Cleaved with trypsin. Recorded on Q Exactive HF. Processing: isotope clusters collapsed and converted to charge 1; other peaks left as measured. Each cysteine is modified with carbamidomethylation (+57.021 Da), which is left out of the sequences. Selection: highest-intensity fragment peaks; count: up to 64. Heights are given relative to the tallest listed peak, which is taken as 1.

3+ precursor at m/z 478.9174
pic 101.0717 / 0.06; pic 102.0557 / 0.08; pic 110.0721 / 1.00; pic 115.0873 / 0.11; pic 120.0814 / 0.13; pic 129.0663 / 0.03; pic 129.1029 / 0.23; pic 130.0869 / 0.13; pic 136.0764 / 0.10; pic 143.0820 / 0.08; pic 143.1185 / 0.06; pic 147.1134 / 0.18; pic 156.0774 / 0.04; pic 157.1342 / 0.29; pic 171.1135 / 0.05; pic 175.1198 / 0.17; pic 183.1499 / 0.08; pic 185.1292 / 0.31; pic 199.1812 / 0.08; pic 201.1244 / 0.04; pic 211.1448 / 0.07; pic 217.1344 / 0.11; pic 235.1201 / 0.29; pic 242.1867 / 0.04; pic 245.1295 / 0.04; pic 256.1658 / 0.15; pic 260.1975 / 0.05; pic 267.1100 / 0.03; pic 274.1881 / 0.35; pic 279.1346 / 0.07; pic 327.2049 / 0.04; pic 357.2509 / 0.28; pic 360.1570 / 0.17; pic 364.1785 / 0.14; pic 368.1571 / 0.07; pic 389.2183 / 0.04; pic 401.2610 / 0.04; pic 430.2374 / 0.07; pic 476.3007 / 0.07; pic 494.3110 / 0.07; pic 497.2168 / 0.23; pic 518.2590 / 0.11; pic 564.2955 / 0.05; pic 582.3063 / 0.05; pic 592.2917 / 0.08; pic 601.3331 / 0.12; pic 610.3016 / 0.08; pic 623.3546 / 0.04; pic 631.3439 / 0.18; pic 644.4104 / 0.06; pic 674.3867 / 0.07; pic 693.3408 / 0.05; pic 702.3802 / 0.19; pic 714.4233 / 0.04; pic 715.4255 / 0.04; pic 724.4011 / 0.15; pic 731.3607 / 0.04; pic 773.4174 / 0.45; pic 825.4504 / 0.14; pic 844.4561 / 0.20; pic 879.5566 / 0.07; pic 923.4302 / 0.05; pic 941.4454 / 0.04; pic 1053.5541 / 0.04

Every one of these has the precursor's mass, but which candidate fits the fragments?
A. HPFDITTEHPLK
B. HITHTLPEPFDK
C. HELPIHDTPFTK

A, peptide HPFDITTEHPLK. Matches (b and y ions) = 12 for A, 2 for B and 2 for C.

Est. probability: 99%
Fragment assignments:
102.0557  imm(E)
110.0721  imm(H)
120.0814  imm(F)
129.1029  y1-18
130.0869  y1-17
147.1134  y1
235.1201  b2
242.1867  y2-18
260.1975  y2
357.2509  y3
360.1570  PFD internal
364.1785  b3-18
368.1571  TEH internal
476.3007  y4-18
494.3110  y4
497.2168  b4
582.3063  a5
592.2917  b5-18
610.3016  b5
623.3546  y5
693.3408  b6-18
724.4011  y6
825.4504  y7
923.4302  b8-18
941.4454  b8
1053.5541  y9